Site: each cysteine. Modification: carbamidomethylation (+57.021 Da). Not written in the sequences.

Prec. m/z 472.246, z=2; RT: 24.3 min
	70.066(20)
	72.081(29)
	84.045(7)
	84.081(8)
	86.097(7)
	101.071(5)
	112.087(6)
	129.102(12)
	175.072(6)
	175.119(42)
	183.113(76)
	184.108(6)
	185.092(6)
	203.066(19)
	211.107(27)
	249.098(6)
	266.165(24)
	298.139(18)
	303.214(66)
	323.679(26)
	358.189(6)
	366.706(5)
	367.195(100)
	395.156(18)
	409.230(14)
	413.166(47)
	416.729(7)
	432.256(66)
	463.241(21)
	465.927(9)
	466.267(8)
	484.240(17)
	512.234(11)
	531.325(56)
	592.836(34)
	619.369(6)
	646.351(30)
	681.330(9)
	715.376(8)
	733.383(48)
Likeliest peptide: EPADVEKR (likely, 70%); else EPDAVEKR (long shot, 5%)
The order of two neighbouring residues is in doubt.
Fragment matches (first sequence):
	70.066(20) <imm. P>
	72.081(29) <imm. V>
	84.045(7) <imm. E-H2O>
	84.081(8) <imm. K-NH3>
	86.097(7) <none>
	101.071(5) <none>
	112.087(6) <imm. R-NH3>
	129.102(12) <none>
	175.072(6) <none>
	175.119(42) <y1>
	183.113(76) <none>
	184.108(6) <none>
	185.092(6) <none>
	203.066(19) <none>
	211.107(27) <none>
	249.098(6) <none>
	266.165(24) <y4++>
	298.139(18) <b3>
	303.214(66) <y2>
	323.679(26) <y5++>
	358.189(6) <none>
	366.706(5) <none>
	367.195(100) <none>
	395.156(18) <b4-H2O>
	409.230(14) <none>
	413.166(47) <b4>
	416.729(7) <none>
	432.256(66) <y3>
	463.241(21) <parent-H2O++>
	465.927(9) <none>
	466.267(8) <none>
	484.240(17) <a5>
	512.234(11) <b5>
	531.325(56) <y4>
	592.836(34) <none>
	619.369(6) <none>
	646.351(30) <y5>
	681.330(9) <none>
	715.376(8) <none>
	733.383(48) <none>

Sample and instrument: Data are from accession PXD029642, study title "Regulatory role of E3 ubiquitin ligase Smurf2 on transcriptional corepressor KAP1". Sample from Homo sapiens. Sample conditions: strain: HEK293T; material: cells; genotype: FLAG-KAP1 overexpression. The proteins had been digested by trypsin. Precursors were fragmented using HCD; instrument: Q Exactive.